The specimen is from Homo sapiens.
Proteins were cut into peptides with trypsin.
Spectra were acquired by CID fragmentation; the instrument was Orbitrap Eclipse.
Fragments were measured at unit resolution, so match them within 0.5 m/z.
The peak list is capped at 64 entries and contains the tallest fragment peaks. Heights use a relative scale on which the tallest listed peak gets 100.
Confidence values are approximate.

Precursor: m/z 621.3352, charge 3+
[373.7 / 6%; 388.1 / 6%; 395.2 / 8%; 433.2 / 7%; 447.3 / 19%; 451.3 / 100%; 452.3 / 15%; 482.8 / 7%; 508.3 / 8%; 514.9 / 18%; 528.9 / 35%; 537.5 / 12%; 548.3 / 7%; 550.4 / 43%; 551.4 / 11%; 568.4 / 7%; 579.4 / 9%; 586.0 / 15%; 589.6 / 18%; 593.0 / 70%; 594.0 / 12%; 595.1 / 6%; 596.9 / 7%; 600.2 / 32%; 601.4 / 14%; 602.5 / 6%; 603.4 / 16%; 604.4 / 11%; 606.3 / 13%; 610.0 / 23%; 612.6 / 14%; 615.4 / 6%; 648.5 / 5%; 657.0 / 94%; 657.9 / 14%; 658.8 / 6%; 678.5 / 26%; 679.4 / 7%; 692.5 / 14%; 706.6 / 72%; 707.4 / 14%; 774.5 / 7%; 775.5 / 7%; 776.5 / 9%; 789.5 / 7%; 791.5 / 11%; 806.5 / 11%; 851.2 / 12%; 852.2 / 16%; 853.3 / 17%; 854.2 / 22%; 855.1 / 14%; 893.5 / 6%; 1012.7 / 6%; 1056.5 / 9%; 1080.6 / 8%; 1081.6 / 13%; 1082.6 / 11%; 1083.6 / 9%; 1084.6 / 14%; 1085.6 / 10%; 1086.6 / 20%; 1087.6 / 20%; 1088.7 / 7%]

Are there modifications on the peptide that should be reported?
Yes. What should be reported: a TMTpro tag on the N-terminus, carbamidomethylation on C4 and a TMTpro tag on K10.

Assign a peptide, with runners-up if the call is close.
[+304.2071]-SHGC[+57.0215]FYQQVK[+304.2071]
Estimated confidence: 0.99

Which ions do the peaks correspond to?
451.3: y1+, 550.4: y2+, 678.5: y3+, 806.5: y4+, 373.7: b4++, 893.5: b5+, 447.3: b5++, 1056.5: b6+, 528.9: b6++, 593.0: b7++, 657.0: b8++, 706.6: b9++, 433.2: y1-H2O+, 789.5: y4-NH3+, 615.4: parent-H2O+++, 452.3: y1+ iso1, 551.4: y2+ iso1, 679.4: y3+ iso1